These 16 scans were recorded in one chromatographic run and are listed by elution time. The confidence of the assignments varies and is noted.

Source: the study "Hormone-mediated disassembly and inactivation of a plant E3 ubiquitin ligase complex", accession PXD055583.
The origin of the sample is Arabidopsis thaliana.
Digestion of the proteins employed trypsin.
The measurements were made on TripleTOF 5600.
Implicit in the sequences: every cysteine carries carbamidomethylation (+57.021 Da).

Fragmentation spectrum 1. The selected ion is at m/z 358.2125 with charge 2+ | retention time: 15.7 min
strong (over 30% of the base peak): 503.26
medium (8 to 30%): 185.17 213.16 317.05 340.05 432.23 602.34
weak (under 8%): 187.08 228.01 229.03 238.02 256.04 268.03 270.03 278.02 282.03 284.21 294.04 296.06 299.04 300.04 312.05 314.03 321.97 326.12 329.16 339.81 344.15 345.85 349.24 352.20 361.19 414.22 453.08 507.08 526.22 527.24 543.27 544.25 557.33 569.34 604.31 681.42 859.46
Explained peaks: 361.19: y3 +GER; 432.23: y4 +A; 503.26: y5 +A; 602.34: y6 +V; 213.16: b2 +LV; 414.22: y4-H2O; 185.17: a2
ID: LVAAGER
Match probability: 95%
Chemical formula: C30H54N10O10 | Precursor mass error: +11.2 ppm | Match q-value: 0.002

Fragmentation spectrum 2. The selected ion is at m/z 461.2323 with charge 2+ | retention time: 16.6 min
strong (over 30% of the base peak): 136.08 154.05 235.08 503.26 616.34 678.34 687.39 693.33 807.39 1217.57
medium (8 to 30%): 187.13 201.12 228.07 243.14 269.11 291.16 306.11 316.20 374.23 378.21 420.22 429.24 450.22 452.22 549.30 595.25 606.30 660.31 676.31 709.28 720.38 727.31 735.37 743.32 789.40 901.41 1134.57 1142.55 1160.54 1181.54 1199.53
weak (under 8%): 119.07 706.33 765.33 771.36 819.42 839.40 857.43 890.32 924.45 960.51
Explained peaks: 503.26: y4; 616.34: y5 +L; 687.39: y6 +A; 235.08: b2 +SM(+15.99); 306.11: b3 +A; 676.31: b6 +LEQ; 452.22: p-H2O^2
ID: SM(+15.99)ALEQAR
Match probability: 95%
Chemical formula: C36H64N12O14S | Precursor mass error: +12.4 ppm | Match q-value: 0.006

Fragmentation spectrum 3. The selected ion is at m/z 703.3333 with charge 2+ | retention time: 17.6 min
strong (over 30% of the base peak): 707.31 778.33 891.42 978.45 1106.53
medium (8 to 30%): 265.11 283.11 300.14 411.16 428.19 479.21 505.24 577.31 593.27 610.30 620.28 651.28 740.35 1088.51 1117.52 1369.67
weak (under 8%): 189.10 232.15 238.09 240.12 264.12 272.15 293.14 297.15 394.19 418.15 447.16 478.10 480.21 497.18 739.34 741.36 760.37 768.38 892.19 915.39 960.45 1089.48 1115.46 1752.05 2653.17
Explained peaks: 505.24: y5; 707.31: y7 +SD; 778.33: y8 +A; 891.42: y9 +I; 978.45: y10 +S; 300.14: b3 +NGQ; 428.19: b4 +Q; 960.45: y10-H2O; 1088.51: y11-H2O; 1089.48: y11-NH3; 283.11: b3-NH3; 411.16: b4-NH3; 610.30: b6-H2O
ID: NGQQSIASDGSEGR
Match probability: 90%
Chemical formula: C53H88N20O25 | Precursor mass error: +20.7 ppm | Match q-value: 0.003

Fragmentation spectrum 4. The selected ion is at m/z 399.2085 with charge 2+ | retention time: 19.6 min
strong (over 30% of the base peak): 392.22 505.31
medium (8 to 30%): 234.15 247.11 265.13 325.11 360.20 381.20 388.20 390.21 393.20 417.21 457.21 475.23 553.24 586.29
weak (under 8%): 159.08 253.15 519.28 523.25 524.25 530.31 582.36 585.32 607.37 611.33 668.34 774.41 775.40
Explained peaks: 234.15: y2 +SK; 392.22: y4 +SA; 505.31: y5 +I; 253.15: y5^2; 390.21: p-H2O^2
ID: EYISASK
Match probability: 75%

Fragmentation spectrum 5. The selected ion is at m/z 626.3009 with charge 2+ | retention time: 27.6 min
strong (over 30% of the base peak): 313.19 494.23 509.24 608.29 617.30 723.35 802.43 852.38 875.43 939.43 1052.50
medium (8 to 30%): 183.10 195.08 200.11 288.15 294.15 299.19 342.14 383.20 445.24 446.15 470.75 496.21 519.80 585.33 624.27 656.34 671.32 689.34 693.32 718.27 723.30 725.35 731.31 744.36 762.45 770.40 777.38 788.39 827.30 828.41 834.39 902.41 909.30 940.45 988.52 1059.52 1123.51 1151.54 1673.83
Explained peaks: 294.15: y2 +M(+15.99)K; 509.24: y4 +SQ; 624.27: y5 +D; 852.38: y7 +EV; 1052.50: y9 +LS; 1123.51: y10 +A; 313.19: b3 +QAL; 445.24: y4-CH4SO; 383.20: b4-NH3; 725.35: b7-H2O; 940.45: b9-H2O; 617.30: p-H2O^2
ID: QALSEVDSQM(+15.99)K
Match probability: 99%
Chemical formula: C50H86N14O21S | Precursor mass error: +4.8 ppm | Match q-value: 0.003

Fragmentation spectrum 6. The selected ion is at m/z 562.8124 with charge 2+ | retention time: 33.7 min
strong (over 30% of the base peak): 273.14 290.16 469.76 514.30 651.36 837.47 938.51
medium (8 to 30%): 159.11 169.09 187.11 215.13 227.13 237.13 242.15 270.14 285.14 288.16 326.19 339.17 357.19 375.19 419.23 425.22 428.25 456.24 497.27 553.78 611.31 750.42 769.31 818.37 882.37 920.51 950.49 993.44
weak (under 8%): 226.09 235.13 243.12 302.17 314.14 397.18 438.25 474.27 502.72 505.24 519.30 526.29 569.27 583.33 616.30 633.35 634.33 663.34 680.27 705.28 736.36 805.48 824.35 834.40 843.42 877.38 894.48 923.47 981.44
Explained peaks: 514.30: y4; 651.36: y5 +H; 326.19: y5^2; 750.42: y6 +V; 837.47: y7 +S; 419.23: y7^2; 938.51: y8 +T; 469.76: y8^2; 519.30: y9^2 +V; 187.11: b2 +SV; 288.16: b3 +T; 375.19: b4 +S; 474.27: b5 +V; 611.31: b6 +H; 950.49: b9 +PLE; 497.27: y4-NH3; 633.35: y5-H2O; 634.33: y5-NH3; 920.51: y8-H2O; 456.24: b5-H2O; 159.11: a2; 237.13: int. VH; 425.22: int. TSVH
ID: SVTSVHPLER
Match probability: 99%
Chemical formula: C48H81N15O16 | Precursor mass error: +10.4 ppm | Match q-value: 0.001

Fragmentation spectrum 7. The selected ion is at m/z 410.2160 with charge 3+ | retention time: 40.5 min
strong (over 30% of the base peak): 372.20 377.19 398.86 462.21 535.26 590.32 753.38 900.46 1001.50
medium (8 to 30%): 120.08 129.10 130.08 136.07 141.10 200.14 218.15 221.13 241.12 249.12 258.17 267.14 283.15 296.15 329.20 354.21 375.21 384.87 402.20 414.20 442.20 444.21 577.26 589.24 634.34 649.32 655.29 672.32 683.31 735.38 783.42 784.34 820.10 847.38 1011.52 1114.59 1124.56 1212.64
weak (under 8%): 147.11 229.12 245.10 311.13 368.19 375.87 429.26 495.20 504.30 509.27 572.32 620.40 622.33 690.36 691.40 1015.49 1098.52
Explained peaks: 218.15: y2 +AK; 462.21: y4 +DE; 590.32: y5 +K; 753.38: y6 +Y; 377.19: y6^2; 900.46: y7 +F; 1001.50: y8 +T; 1114.59: y9 +L; 372.20: y9^3; 129.10: y1-H2O; 444.21: y4-H2O; 735.38: y6-H2O; 368.19: y6-H2O^2; 375.21: b6-H2O^2; 200.14: a2; 136.07: immonium Y
ID: NLTFYKDEAK
Match probability: 99%
Chemical formula: C56H85N13O18 | Precursor mass error: +10.3 ppm | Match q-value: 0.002

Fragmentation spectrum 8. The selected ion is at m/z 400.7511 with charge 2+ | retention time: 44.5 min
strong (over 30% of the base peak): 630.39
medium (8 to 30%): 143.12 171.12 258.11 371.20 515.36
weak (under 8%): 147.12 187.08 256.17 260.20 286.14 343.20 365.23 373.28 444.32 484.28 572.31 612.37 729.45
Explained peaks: 147.12: y1 +K; 260.20: y2 +I; 373.28: y3 +L; 444.32: y4 +A; 515.36: y5 +A; 630.39: y6 +D; 729.45: y7 +V; 365.23: y7^2; 171.12: b2 +AV; 286.14: b3 +D; 612.37: y6-H2O; 143.12: a2; 256.17: int. AAL; 258.11: int. DAA; 371.20: int. DAAL
ID: AVDAALIK
Match probability: 99%
Chemical formula: C36H65N9O11 | Precursor mass error: +9.1 ppm | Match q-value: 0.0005

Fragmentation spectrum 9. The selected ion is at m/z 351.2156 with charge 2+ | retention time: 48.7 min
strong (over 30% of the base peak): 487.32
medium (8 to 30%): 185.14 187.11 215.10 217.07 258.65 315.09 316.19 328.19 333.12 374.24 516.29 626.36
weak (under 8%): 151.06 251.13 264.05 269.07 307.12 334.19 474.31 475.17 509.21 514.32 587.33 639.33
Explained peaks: 374.24: y4; 487.32: y5 +L; 215.10: b2 +DV; 328.19: b3 +L; 187.11: a2
ID: DVLGGLK
Match probability: 60%

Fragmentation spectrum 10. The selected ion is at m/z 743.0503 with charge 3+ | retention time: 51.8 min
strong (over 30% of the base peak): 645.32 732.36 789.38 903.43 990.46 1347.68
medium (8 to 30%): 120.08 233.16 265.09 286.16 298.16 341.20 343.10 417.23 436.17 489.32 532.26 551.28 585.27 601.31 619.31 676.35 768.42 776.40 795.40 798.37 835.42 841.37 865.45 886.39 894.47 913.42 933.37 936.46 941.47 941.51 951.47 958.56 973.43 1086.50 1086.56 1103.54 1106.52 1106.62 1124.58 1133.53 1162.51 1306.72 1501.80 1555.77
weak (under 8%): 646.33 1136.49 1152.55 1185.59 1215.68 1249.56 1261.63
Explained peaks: 417.23: y3 +NQR; 645.32: y5 +LD; 732.36: y6 +S; 789.38: y7 +G; 903.43: y8 +N; 990.46: y9 +S; 1103.54: y10 +L; 1261.63: y12 +SA; 865.45: b8; 1124.58: b11 +TSA; 886.39: y8-NH3; 973.43: y9-NH3; 1086.50: y10-NH3; 941.47: y18-NH3^2; 776.40: b7-H2O
ID: LTNQHSLATSALSNGSLDNQR
Match probability: 90%
Chemical formula: C90H151N31O35 | Precursor mass error: +13.5 ppm | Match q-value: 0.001

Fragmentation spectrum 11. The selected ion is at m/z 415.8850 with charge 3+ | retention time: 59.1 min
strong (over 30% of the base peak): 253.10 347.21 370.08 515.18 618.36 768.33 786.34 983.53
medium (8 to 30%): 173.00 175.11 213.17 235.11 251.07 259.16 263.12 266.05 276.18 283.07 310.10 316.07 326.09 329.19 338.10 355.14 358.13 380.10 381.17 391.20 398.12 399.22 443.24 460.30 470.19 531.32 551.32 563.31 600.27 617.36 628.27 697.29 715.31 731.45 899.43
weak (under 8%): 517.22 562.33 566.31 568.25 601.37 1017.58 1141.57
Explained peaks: 347.21: y3 +ATR; 460.30: y4 +L; 531.32: y5 +A; 618.36: y6 +S; 731.45: y7 +I; 983.53: y9 +DH; 628.27: b5; 715.31: b6 +S; 786.34: b7 +A; 899.43: b8 +L; 329.19: y3-H2O; 697.29: b6-H2O; 768.33: b7-H2O; 253.10: int. DH
ID: DFDHISALATR
Match probability: 99%
Chemical formula: C54H84N16O18 | Precursor mass error: +14.6 ppm | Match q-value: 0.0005

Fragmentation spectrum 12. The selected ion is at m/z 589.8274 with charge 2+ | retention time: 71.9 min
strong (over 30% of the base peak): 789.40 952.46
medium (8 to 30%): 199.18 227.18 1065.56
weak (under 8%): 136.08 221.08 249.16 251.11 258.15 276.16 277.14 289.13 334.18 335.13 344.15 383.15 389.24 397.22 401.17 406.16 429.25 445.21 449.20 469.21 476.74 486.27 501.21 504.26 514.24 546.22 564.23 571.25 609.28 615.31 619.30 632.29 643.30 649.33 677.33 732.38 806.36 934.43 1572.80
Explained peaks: 276.16: y2 +EK; 389.24: y3 +I; 504.26: y4 +D; 619.30: y5 +D; 732.38: y6 +L; 789.40: y7 +G; 952.46: y8 +Y; 476.74: y8^2; 1065.56: y9 +L; 227.18: b2 +IL; 258.15: y2-H2O; 486.27: y4-H2O; 934.43: y8-H2O; 429.25: b4-H2O; 199.18: a2; 334.18: int. LYG; 401.17: int. GLDD; 449.20: int. YGLD; 136.08: immonium Y
ID: ILYGLDDIEK
Match probability: 99%
Chemical formula: C54H87N11O18 | Precursor mass error: +14.6 ppm | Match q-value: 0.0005

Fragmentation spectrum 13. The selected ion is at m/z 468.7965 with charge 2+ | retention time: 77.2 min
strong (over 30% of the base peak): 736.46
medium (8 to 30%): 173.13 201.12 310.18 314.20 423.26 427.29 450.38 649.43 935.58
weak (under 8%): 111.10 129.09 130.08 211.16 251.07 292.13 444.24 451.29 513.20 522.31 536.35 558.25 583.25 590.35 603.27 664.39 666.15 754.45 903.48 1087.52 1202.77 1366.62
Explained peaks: 310.18: y2 +YK; 423.26: y3 +L; 536.35: y4 +L; 649.43: y5 +L; 736.46: y6 +S; 173.13: a2; 427.29: int. ISLL
ID: SISLLLYK
Match probability: 50%
Alternatives: SISLLIYK (confidence 50%)
The I/L forms fit the peaks equally well.

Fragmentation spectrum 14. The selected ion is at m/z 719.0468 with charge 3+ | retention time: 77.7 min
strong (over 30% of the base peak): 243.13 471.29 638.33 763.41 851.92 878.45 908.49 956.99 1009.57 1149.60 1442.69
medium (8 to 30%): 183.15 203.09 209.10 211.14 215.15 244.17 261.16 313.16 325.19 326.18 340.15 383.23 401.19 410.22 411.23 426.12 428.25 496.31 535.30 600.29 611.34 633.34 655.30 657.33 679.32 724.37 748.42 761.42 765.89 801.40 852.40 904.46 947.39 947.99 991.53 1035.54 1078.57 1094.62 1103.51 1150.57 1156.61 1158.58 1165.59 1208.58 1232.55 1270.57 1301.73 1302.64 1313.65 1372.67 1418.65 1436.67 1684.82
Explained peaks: 261.16: y2 +NK; 471.29: y4 +PI; 763.41: y6 +YE; 991.53: y8 +ID; 1078.57: y9 +S; 1165.59: y10 +S; 1302.64: y11 +H; 765.89: y13^2 +LD; 801.40: y14^2 +A; 851.92: y15^2 +T; 956.99: y17^2 +PI; 638.33: y17^3; 243.13: b2 +IE; 1684.82: b15; 947.99: b17^2 +PI; 383.23: int. PITA; 496.31: int. PITAL; 611.34: int. PITALD
ID: IEPITALDHSSIDYEPINK
Match probability: 99%
Chemical formula: C96H151N23O33 | Precursor mass error: +15.8 ppm | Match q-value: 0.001

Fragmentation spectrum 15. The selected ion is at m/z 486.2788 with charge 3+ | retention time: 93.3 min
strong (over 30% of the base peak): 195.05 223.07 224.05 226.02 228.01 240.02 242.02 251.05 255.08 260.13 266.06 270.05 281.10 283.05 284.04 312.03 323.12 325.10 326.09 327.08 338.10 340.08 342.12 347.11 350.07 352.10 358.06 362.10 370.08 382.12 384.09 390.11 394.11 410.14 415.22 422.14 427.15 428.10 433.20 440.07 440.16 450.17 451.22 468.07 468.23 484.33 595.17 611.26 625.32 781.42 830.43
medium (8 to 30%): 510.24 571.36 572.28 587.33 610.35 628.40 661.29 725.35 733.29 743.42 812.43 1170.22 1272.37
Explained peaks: 484.33: y4; 571.36: y5 +S; 743.42: y7 +DG; 830.43: y8 +S; 812.43: y8-H2O
ID: SLLDVVSDGSPLVR
Match probability: 90%
Chemical formula: C63H109N17O22 | Precursor mass error: +14.6 ppm | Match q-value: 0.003

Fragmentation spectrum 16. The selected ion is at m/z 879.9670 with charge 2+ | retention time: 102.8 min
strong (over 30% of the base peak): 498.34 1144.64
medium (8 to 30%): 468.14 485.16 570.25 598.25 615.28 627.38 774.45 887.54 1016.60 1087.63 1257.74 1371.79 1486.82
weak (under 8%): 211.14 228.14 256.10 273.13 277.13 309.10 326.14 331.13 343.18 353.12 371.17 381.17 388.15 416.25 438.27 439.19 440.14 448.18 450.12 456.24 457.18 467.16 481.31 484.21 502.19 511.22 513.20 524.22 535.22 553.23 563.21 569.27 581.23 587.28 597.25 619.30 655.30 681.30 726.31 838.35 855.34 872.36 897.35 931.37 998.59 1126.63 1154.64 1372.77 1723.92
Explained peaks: 498.34: y4; 627.38: y5 +E; 774.45: y6 +F; 887.54: y7 +I; 1016.60: y8 +E; 1087.63: y9 +A; 1144.64: y10 +G; 1257.74: y11 +I; 1371.79: y12 +N; 1486.82: y13 +D; 273.13: b3 +NGT; 388.15: b4 +D; 502.19: b5 +N; 615.28: b6 +I; 872.36: b9 +GAE; 481.31: y4-NH3; 998.59: y8-H2O; 1126.63: y10-H2O; 256.10: b3-NH3; 485.16: b5-NH3; 598.25: b6-NH3; 726.31: b8-NH3; 855.34: b9-NH3
ID: NGTDNIGAEIFEPLIR
Match probability: 99%
Chemical formula: C77H123N21O26 | Precursor mass error: +14.0 ppm | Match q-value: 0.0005